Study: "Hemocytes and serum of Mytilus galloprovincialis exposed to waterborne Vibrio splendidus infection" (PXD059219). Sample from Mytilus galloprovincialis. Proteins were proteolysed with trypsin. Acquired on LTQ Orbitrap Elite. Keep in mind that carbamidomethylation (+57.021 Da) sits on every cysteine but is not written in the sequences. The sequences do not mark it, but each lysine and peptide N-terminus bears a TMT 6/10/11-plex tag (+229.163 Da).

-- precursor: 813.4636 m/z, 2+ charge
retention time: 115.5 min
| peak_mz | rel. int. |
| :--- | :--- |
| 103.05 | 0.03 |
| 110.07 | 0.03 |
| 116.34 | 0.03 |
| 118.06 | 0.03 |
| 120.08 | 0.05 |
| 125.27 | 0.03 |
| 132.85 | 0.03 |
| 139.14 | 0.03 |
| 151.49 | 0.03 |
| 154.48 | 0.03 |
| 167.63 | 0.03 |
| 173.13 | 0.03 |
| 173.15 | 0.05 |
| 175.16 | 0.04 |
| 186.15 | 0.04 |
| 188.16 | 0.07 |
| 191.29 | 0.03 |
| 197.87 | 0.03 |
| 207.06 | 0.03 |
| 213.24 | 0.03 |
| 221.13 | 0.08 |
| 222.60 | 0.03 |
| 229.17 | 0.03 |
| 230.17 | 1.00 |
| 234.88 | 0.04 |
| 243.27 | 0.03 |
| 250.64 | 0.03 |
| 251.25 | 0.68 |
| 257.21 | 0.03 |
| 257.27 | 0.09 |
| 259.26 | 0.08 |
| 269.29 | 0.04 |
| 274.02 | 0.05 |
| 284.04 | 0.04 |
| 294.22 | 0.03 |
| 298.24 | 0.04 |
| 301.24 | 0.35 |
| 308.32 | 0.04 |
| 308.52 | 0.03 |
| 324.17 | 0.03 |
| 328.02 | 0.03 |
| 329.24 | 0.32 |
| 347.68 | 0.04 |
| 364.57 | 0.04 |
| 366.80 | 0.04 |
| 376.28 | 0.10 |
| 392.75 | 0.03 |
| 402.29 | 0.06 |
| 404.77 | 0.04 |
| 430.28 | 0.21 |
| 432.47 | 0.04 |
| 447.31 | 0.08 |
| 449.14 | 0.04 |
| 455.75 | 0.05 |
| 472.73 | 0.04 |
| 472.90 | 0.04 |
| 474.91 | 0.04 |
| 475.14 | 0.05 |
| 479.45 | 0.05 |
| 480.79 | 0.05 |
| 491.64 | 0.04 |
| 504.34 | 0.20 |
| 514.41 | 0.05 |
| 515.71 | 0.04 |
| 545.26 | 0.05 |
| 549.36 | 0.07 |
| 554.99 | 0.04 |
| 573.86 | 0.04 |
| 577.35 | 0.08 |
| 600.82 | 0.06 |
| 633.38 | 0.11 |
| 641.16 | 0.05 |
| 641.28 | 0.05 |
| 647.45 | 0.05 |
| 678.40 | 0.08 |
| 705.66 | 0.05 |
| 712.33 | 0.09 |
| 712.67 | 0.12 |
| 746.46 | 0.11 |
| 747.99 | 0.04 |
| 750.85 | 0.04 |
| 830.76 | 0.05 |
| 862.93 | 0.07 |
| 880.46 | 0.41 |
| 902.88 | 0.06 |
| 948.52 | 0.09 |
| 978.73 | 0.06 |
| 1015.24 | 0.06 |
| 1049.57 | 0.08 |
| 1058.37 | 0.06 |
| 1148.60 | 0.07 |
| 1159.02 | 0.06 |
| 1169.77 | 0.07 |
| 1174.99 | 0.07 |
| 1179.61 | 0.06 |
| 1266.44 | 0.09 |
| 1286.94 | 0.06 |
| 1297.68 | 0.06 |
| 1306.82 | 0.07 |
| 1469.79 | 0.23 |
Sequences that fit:
* VTFTSDIEGAK 99%
Modifications: only the fixed ones; Molecular formula: C67[13C]8H122N14[15N]2O23; Theoretical neutral mass: 1624.9078 Da; Precursor mass error: +3.0 ppm; Share of listed intensity explained: 44%; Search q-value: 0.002; Protein: Uncharacterized protein (MGAL_10B007857, A0A8B6DKJ4); Location: 500-510; Precursor neutral mass: 1624.913 Da; Order taken from the database: S5-D6
Marked peaks: 120.08 = imm. F, 230.17 = whole tag, 301.24 = a1, 329.24 = b1, 376.28 = y1, 402.29 = a2, 430.28 = b2, 447.31 = y2, 504.34 = y3, 549.36 = a3, 577.35 = b3, 633.38 = y4, 678.40 = b4, 746.46 = y5, 880.46 = b6, 948.52 = y7, 1049.57 = y8, 1179.61 = b9, 1297.68 = y10